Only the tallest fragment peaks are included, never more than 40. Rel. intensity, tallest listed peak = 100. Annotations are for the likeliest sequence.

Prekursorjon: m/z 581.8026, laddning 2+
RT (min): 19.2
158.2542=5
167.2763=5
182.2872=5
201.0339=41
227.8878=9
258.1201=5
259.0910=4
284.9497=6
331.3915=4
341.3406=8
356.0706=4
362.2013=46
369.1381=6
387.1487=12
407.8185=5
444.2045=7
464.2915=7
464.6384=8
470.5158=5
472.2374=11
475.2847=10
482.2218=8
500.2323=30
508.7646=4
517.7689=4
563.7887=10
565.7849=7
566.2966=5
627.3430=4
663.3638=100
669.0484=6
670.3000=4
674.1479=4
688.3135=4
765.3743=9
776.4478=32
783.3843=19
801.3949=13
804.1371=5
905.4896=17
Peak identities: int. Q[Deamidated]E 259.0910 | y3 362.2013 | b4-H2O 369.1381 | b4 387.1487 | a5 472.2374 | y4 475.2847 | b5-H2O 482.2218 | b5 500.2323 | y9-H2O^2+ 508.7646 | y9^2+ 517.7689 | y6 663.3638 | b7-H2O 670.3000 | b7 688.3135 | y7 776.4478 | b8-H2O 783.3843 | b8 801.3949 | y8 905.4896
Best match: AGQ[Deamidated]EISTISQK
Probability correct: 98%
Modified residues: deamidation on Q3; Precursor error: +2.5 ppm; Intensity explained: 66%; Cleavages seen: 6 of 10; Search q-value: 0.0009; Order not fixed by the main ion series: A1-G2, S6-T7, S9-K11

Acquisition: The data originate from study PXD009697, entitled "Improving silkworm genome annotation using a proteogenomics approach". Sample species: Bombyx mori. Proteins extracted, separated by SDS-PAGE, in-gel digested; peptides analysed by shotgun nanoflow LC-MS/MS on an Ettan MDLC system coupled to an LTQ-Orbitrap. The digesting enzyme was trypsin. Spectra were acquired on LTQ Orbitrap.